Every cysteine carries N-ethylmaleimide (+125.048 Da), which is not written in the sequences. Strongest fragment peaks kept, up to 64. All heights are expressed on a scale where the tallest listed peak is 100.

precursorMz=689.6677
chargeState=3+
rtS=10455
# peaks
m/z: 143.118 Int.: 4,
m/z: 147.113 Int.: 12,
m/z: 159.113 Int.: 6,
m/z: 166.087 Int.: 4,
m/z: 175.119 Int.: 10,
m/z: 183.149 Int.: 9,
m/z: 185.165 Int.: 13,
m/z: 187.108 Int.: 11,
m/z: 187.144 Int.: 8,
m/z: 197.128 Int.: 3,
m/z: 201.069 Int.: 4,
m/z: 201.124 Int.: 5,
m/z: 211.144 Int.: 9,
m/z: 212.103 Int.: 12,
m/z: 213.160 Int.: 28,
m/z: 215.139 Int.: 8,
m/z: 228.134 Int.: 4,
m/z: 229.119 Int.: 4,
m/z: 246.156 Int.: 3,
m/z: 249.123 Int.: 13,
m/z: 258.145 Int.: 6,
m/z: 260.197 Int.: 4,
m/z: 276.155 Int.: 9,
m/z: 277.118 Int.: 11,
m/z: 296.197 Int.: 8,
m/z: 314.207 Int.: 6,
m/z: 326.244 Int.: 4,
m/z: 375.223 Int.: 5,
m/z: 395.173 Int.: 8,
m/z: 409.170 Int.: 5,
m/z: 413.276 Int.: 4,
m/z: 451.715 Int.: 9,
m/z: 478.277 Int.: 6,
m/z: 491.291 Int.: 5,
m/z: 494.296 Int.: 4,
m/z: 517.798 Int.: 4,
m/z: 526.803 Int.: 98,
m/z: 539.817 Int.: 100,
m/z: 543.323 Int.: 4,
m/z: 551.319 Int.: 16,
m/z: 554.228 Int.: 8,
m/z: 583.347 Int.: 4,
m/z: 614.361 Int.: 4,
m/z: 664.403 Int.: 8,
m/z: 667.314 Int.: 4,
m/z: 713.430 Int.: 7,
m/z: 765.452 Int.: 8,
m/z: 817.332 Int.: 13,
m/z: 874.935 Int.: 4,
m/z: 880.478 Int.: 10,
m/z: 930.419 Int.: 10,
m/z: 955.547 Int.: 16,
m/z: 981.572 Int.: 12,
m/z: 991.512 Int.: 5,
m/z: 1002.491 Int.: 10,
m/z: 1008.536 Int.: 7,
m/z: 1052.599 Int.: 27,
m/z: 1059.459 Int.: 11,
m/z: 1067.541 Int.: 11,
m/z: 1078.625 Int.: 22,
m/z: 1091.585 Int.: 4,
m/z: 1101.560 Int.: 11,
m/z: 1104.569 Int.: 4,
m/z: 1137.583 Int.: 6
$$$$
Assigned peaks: 147.113 = y1, 260.197 = y2, 494.296 = y4, 551.319 = y5, 664.403 = y6, 765.452 = y7, 880.478 = y8, 1008.536 = y9, 1137.583 = y10, 817.332 = b6, 409.170 = b6^2, 930.419 = b7, 1059.459 = b8, 991.512 = y9-NH3, 143.118 = a2
Plausible peptides:
1) AVRDM[Oxidation]CLEQDTLGSFLK (99%)
Modified residues: oxidation on M5; Elemental formula: C88H143N23O30S2; Calculated monoisotopic mass: 2065.9813 Da; Backbone bonds with an ion: 10 of 16; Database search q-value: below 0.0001; Protein match: U5 small nuclear ribonucleoprotein 200 kDa helicase (Brr2, Q9VUV9); Protein positions: 737-753; Species: Drosophila melanogaster; Observed mass: 2065.981 Da; Residues whose order the peaks leave open: A1-C6, S14-F15

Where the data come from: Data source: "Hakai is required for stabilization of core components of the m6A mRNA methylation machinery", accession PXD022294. This sample is of Drosophila melanogaster origin. Experimental condition: strain: S2R+; material: cells; genotype: control knockdown (lacZ dsRNA). For digestion, trypsin was used. Run on Q Exactive Plus, fragmented with HCD.